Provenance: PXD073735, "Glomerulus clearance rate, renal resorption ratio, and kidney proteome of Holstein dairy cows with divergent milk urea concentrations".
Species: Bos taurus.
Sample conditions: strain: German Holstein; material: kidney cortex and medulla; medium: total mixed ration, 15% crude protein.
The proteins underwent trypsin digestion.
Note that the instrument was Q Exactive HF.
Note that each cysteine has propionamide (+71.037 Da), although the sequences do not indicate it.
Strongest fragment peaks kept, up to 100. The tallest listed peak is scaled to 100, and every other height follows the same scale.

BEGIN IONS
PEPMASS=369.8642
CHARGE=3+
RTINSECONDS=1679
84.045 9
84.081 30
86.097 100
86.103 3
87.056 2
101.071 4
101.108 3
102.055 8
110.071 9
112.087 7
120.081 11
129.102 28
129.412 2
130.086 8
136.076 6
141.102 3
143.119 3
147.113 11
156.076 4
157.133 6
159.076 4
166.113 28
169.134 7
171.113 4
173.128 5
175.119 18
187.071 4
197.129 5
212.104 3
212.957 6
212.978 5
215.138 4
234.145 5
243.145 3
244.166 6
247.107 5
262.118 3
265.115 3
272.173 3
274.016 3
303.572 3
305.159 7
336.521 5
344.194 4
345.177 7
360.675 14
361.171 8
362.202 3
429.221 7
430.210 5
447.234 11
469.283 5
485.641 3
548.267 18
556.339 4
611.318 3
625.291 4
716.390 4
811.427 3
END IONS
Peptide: KNFGLGEQSK
Estimated confidence: 99%
Formula: C48H78N14O16 | Calculated mass: 1106.5720 Da | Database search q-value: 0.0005 | Protein match: Solute carrier family 13 member 2 (SLC13A2, A0AAA9TIC9) | Residues: 296-305 | Taxon: Bos taurus | Observed mass: 1106.571 Da
Marked peaks:
ion	m/z
imm E-H2O	84.045
imm K-NH3	84.081
imm L/I	86.097
imm N	87.056
imm Q	101.071
a1	101.108
imm E	102.055
imm F	120.081
y1-H2O	129.102
y1-NH3	130.086
y1	147.113
y2	234.145
b2	243.145
y3-H2O	344.194
y3-NH3	345.177
y3	362.202
b4-H2O	429.221
b4-NH3	430.210
b4	447.234
y5	548.267